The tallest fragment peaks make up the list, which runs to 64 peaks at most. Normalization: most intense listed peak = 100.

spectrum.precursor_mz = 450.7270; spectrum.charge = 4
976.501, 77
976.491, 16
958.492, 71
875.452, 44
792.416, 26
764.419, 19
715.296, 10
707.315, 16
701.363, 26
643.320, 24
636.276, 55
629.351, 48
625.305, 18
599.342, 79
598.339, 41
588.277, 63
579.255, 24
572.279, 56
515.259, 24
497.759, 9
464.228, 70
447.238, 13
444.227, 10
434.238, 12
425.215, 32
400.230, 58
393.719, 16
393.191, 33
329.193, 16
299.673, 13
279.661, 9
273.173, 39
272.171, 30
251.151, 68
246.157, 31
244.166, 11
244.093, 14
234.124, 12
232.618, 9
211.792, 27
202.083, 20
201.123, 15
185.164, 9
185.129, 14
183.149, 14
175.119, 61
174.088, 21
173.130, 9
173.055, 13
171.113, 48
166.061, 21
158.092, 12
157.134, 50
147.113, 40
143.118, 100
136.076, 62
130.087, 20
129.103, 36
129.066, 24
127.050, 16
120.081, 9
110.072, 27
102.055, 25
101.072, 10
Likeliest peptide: LHIGHAYTTVAGDAM(ox)AR (prob. 0.99)
Chemical formula: C77H122N24O24S; Monoisotopic mass: 1798.8785 Da; Share of listed intensity explained: 47%; From protein: Methionine--tRNA ligase (metG, P37465); Species: Bacillus subtilis; Order taken from the database: L1-H2, I3-H5
Annotation:
- 110.072: immonium H
- 136.076: immonium Y
- 158.092: y_1-NH3
- 175.119: y_1
- 232.618: y_4^2
- 244.093: internal AGD
- 246.157: y_2
- 251.151: b_2
- 279.661: b_5^2
- 329.193: y_3-CH4SO
- 393.191: y_3
- 400.230: y_4-CH4SO
- 447.238: b_8^2
- 464.228: y_4
- 497.759: b_9^2
- 515.259: y_5-CH4SO
- 572.279: y_6-CH4SO
- 579.255: y_5
- 629.351: b_6
- 636.276: y_6
- 643.320: y_7-CH4SO
- 707.315: y_7
- 764.419: a_7
- 792.416: b_7
- 875.452: b_8-H2O
- 976.501: b_9-H2O

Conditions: Taxonomy: Bacillus subtilis subsp. subtilis str. 168. Sample details: strain: 168. For digestion, trypsin was used. Acquisition instrument: Q Exactive.